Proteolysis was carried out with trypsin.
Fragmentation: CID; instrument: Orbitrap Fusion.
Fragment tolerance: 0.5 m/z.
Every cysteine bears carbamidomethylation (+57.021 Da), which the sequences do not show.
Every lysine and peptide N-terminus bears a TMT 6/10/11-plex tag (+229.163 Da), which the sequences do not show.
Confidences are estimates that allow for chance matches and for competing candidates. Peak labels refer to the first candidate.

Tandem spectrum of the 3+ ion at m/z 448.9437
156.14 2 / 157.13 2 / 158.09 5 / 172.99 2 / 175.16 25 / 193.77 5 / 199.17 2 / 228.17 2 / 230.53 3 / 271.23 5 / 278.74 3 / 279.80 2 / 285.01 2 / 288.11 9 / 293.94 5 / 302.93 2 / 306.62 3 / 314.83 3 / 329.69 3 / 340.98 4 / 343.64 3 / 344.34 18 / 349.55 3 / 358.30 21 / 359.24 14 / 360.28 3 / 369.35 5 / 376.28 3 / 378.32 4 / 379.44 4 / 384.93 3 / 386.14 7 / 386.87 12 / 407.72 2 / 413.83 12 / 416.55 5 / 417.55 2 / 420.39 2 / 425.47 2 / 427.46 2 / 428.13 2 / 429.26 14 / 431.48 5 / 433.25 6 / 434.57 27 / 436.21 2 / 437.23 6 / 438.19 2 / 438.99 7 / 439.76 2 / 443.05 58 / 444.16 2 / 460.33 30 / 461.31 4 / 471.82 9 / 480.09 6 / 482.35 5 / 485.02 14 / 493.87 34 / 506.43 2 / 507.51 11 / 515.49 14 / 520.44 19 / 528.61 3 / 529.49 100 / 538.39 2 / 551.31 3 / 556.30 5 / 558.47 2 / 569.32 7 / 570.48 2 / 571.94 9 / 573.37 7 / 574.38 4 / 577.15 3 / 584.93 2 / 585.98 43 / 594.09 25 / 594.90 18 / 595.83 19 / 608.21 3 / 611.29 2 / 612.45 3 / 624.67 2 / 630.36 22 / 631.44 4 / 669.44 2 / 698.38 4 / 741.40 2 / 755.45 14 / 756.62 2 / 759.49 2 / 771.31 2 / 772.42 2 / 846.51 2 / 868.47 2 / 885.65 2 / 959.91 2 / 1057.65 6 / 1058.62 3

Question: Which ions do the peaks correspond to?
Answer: y(1) (175.16); y(2) (288.11); y(4) (460.33); y(5) (573.37); y(6) (630.36); y(8) (846.51); b(1) (386.14); b(5)++ (386.87); b(7)++ (493.87); b(8) (1057.65); b(8)++ (529.49); b(9)++ (585.98); b(2)-NH3 (482.35); b(3)-NH3 (569.32); b(4)-NH3 (698.38); b(5)-NH3 (755.45); b(7)-H2O++ (485.02); b(8)-H2O++ (520.44); a(1) or b(4)++ (358.30); y(4) isotope (461.31); b(3)-NH3 isotope (570.48); y(6) isotope (631.44); b(5)-NH3 isotope (756.62); b(8) isotope (1058.62)

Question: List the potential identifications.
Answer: RLSEGLTAIR
Estimated probability: 99%

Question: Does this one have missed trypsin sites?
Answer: Missed sites: 1, after R1.

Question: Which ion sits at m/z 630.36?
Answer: Ion: y(6). m/z: 630.36. Corresponds to the last 6 residues (GLTAIR), charge 1+.